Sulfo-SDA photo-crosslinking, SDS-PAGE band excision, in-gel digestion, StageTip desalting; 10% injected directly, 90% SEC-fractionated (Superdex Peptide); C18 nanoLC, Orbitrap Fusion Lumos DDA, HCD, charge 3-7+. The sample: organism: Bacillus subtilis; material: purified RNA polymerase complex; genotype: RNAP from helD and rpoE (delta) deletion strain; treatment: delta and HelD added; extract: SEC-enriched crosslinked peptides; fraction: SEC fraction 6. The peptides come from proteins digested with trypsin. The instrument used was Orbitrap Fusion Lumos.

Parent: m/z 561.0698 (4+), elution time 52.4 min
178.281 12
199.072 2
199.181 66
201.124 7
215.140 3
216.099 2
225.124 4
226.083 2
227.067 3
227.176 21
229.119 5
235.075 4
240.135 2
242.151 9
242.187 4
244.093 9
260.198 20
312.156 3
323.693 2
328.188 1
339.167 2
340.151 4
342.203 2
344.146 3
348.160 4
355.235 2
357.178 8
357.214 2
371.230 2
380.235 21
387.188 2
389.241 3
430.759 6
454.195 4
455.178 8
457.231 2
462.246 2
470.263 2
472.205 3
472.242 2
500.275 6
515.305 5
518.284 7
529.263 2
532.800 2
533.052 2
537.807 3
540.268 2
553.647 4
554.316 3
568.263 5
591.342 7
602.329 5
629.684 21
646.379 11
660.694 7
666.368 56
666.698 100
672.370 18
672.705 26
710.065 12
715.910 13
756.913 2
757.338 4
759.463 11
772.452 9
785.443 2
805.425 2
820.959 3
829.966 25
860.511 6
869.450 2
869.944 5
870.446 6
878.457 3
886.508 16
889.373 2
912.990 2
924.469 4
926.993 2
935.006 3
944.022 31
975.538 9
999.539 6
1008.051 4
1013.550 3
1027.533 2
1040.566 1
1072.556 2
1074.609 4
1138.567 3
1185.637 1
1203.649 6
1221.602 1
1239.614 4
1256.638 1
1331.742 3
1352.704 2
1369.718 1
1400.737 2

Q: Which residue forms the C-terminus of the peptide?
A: Lysine, i.e. K.

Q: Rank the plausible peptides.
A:
- LLQDIDLVKEVDTLKEELK (99%)

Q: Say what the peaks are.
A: y2 at 260.198 | y3 at 389.241 | y4 at 518.284 | y5 at 646.379 | y5^2 at 323.693 | y6 at 759.463 | y6^2 at 380.235 | y7 at 860.511 | y7^2 at 430.759 | y8 at 975.538 | y9 at 1074.609 | y9^2 at 537.807 | y10 at 1203.649 | y10^2 at 602.329 | y11 at 1331.742 | y12^2 at 715.910 | y13^2 at 772.452 | y13^3 at 515.305 | y14^2 at 829.966 | y14^3 at 553.647 | y15^2 at 886.508 | y15^3 at 591.342 | y16^2 at 944.022 | y16^3 at 629.684 | y17^2 at 1008.051 | y17^3 at 672.370 | y18^3 at 710.065 | y18^4 at 532.800 | b2 at 227.176 | b3 at 355.235 | b4 at 470.263 | y2-H2O at 242.187 | y3-H2O at 371.230 | y4-H2O at 500.275 | y10-H2O at 1185.637 | y14-H2O^2 at 820.959 | y17-NH3^2 at 999.539 | a2 at 199.181 | internal DI-CO at 201.124 | internal TL at 215.140 | internal QD-CO at 216.099 | internal DI at 229.119 | internal LQ at 242.151 | internal QD at 244.093 | internal DLV at 328.188 | internal IDL at 342.203 | internal DID at 344.146 | internal LQD at 357.178 | internal VKE at 357.214 | internal KEE at 387.188 | internal DIDL at 457.231 | internal QDID at 472.205 | internal KEVD at 472.242 | y18^4 iso1 at 533.052 | y17^3 iso1 at 672.705